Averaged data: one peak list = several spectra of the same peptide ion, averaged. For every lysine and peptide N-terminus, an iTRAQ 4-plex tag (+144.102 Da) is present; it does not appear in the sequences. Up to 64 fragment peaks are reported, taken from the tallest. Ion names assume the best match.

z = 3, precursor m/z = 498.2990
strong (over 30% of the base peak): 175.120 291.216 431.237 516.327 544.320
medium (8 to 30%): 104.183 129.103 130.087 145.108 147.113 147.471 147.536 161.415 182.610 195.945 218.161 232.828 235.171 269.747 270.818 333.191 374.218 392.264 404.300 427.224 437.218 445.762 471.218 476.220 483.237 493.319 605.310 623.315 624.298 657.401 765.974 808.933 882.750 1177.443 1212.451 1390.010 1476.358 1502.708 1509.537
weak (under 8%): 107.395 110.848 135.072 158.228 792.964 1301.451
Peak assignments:
291.216,y1
392.264,y2
493.319,y3
374.218,b3
431.237,b4
544.320,b5
657.401,b6
218.161,a1
516.327,a5
145.108,tag ion
Candidates:
1. TAGGLLLTETTK (very high)
Formula: C60[13C]6H117N15[15N]2O21
Calculated mass: 1491.8752 Da
Share of listed intensity explained: 46%
Source protein: 20 kDa chaperonin, chloroplastic (CPN20, O65282)
Residues: 178-189

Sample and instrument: The sample was sourced from Arabidopsis thaliana. Fragmentation method: HCD.